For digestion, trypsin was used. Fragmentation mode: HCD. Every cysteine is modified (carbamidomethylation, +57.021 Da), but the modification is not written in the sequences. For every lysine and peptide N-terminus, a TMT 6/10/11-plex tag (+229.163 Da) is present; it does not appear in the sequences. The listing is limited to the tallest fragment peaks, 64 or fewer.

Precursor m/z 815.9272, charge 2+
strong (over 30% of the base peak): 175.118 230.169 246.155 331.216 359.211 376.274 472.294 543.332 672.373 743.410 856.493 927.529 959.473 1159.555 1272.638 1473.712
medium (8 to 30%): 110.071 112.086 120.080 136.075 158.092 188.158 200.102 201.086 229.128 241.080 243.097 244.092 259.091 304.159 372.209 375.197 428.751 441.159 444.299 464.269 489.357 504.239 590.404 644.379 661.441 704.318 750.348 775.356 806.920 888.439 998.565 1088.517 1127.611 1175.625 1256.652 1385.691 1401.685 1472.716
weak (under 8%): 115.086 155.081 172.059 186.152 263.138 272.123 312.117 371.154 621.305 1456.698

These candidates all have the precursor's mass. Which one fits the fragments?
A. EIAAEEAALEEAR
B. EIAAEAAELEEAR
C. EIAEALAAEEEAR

C. Matched fragment ions of the b and y series: 15 for A, 15 for B and 22 for C.

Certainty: 99%
Peak assignments: 112.086 -> R-NH3 immonium; 158.092 -> y1-NH3; 175.118 -> y1; 201.086 -> internal AE; 229.128 -> y2-NH3; 230.169 -> cleaved tag; 241.080 -> internal EE-H2O; 246.155 -> y2; 259.091 -> internal EE; 272.123 -> internal AEA; 331.216 -> a1; 359.211 -> b1; 375.197 -> y3; 444.299 -> a2; 472.294 -> b2; 504.239 -> y4; 543.332 -> b3; 644.379 -> a4; 672.373 -> b4; 704.318 -> y6; 743.410 -> b5; 775.356 -> y7; 806.920 -> prec-H2O 2+; 856.493 -> b6; 888.439 -> y8; 927.529 -> b7; 959.473 -> y9; 998.565 -> b8; 1088.517 -> y10; 1127.611 -> b9; 1159.555 -> y11; 1256.652 -> b10; 1272.638 -> y12; 1385.691 -> b11